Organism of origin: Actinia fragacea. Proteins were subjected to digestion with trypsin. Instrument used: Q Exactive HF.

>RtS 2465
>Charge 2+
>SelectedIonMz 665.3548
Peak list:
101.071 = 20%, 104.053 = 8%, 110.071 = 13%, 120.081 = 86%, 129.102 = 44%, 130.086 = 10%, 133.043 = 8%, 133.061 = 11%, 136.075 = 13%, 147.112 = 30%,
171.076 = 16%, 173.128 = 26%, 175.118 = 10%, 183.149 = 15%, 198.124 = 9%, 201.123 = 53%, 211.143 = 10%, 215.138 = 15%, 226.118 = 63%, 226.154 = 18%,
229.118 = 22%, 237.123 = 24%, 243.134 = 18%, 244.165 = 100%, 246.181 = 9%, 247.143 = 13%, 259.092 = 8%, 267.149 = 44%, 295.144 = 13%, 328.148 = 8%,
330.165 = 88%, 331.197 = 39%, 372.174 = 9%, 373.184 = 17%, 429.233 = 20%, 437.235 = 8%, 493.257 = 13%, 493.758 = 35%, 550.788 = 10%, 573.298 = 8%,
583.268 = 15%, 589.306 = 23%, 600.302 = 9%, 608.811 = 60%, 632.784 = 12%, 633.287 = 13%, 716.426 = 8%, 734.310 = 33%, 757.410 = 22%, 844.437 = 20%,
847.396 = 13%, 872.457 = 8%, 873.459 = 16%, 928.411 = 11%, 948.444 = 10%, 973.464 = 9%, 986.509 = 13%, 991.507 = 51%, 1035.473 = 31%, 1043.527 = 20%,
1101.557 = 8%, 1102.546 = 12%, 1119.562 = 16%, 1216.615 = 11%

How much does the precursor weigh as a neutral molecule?
Result 1328.695 Da; calc: (m/z − 1.00728) × 2.

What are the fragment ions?
  147.112 y1 +K
  244.165 y2 +P
  757.410 y7
  844.437 y8 +S
  991.507 y9 +F
  1119.562 y10 +Q
  1216.615 y11 +P
  608.811 y11^2+
  211.143 b2 +IP
  573.298 b5 +QFS
  129.102 y1-H2O
  130.086 y1-NH3
  226.154 y2-H2O
  1101.557 y10-H2O
  1102.546 y10-NH3
  600.302 y11-NH3^2+
  183.149 a2
  328.148 int PTE
  373.184 int PQF
  101.071 Imm-Q
  120.081 Imm-F

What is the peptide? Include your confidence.
IPQFSPTESVPK
Reliability: 98%

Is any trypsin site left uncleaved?
None were missed.

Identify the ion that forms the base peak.
That's y2 at m/z 244.165, in other words the last 2 residues (PK), charge 1+.